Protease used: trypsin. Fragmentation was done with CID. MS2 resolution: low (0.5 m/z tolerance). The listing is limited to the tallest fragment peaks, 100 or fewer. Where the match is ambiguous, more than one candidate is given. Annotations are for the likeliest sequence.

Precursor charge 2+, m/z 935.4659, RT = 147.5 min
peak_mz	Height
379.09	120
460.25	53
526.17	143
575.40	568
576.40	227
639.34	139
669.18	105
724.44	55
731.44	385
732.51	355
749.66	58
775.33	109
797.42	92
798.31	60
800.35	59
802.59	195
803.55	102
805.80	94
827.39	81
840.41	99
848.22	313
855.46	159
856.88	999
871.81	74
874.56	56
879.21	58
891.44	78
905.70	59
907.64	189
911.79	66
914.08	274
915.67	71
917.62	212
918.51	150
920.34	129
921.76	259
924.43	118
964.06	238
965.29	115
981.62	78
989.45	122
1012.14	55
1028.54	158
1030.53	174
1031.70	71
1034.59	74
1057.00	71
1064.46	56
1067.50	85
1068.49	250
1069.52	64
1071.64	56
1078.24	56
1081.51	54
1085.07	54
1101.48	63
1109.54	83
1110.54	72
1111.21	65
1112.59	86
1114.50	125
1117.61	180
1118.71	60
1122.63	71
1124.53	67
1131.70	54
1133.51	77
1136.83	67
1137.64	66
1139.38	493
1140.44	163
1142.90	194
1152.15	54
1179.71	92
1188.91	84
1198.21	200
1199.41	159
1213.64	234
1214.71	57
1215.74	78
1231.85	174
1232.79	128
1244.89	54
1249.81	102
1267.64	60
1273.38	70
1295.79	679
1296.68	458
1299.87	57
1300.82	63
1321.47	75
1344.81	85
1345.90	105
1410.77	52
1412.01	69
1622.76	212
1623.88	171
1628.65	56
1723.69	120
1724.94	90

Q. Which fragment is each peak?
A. y16 2+ 856.88, b12 1295.79, y5 575.40, b10 1139.38, b12 isotope 1296.68, y7 731.44, b9 1068.49, y12-H2O 1213.64, y5 isotope 576.40, b15 1622.76, y8 802.59, y11 1117.61, y12 1231.85, y10 1030.53, b15 isotope 1623.88, b10 isotope 1140.44, b4 526.17, b5 639.34, y12 isotope 1232.79, b3 379.09, b16 1723.69, y8 isotope 803.55, b7 840.41, y13 1344.81, y10 isotope 1031.70, y9 915.67, b10-NH3 1122.63, b9 isotope 1069.52, a12 1267.64, y11 isotope 1118.71, y4 460.25, b13 1410.77

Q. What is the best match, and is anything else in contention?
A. [+43.0058]-DYGFLNSDLAGVDLVTK
Est. probability: 90%